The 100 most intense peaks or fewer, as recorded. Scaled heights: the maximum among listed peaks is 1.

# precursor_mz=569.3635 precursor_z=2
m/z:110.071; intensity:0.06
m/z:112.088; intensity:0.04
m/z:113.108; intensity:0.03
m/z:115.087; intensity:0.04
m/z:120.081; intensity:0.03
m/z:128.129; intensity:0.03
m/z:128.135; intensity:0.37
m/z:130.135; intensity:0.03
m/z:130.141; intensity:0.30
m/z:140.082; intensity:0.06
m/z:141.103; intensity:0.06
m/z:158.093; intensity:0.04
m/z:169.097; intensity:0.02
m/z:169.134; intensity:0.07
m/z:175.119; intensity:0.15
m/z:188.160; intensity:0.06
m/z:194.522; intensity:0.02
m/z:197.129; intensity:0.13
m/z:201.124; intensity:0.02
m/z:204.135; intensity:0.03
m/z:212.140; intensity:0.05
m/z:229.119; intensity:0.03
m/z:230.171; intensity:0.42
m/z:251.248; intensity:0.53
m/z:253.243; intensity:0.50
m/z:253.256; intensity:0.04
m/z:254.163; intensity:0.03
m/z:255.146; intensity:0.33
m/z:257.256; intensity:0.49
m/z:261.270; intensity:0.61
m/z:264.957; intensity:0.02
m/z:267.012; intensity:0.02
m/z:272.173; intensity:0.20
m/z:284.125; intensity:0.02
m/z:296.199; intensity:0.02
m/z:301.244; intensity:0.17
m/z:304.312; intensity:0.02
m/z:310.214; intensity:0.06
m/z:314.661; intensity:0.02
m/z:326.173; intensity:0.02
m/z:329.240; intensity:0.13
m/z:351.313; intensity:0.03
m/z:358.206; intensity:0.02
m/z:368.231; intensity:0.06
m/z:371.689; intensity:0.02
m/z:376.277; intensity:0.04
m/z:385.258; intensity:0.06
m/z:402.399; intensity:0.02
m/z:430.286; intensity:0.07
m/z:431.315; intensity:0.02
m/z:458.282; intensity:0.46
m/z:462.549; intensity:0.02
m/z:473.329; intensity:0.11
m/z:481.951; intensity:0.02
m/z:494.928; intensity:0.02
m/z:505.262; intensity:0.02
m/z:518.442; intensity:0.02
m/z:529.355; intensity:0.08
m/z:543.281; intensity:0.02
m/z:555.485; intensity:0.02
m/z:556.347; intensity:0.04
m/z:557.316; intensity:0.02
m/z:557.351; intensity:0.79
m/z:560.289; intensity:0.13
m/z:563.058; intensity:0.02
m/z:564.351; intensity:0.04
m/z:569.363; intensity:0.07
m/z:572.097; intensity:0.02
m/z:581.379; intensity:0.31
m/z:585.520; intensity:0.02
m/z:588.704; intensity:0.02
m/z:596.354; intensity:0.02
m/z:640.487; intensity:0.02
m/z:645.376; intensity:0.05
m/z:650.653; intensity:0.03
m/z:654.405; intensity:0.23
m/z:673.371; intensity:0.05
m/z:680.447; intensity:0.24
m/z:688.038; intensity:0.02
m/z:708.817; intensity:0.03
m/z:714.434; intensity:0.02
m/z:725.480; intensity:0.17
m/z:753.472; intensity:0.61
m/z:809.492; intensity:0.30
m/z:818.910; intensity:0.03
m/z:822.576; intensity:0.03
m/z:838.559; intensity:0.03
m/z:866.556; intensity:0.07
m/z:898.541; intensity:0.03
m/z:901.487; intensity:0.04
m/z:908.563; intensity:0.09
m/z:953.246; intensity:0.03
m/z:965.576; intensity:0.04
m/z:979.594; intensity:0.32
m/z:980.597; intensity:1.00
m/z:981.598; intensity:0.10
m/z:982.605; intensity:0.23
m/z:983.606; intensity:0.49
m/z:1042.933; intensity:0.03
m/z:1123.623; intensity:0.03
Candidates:
1) (tmt)-VEVPVIPR (99%)
Formula: C50[13C]4H93N12[15N]O13 | Monoisotopic mass: 1136.7120 Da | Matched intensity: 48% | Protein's organism: Mytilus galloprovincialis | Measured neutral mass: 1136.712 Da
Labelled peaks:
* 557.351 = b3
* 753.472 = b5
* 458.282 = b2
* 230.171 = cleaved tag
* 128.135 = tag reporter
* 255.146 = y2-NH3
* 581.379 = y5
* 809.492 = y7
* 130.141 = tag reporter
* 680.447 = y6
* 654.405 = b4
* 272.173 = y2
* 301.244 = a1
* 725.480 = a5
* 175.119 = y1
* 329.240 = b1
* 529.355 = a3
* 569.363 = parent^2
* 866.556 = b6
* 430.286 = a2
* 368.231 = y3-NH3
* 310.214 = internal-PVI
* 385.258 = y3
* 564.351 = y5-NH3
* 158.093 = y1-NH3
* 112.088 = imm R-NH3
* 128.129 = tag reporter
* 130.135 = tag reporter
* 254.163 = y2-H2O
* 838.559 = a6
* 296.199 = internal-VPV
* 326.173 = internal-EVP

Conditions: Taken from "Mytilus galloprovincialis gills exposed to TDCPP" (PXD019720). Material from Mytilus galloprovincialis was analysed. The sample: run type: fraction series; material: gills; mixed conditions: control, solvent control (acetone) and TDCPP 10 µg/L at 7 and 28 days; extract: high pH reversed-phase peptide fraction; fraction: fraction 5. The digest was prepared with trypsin. Note that the instrument was LTQ Orbitrap Elite.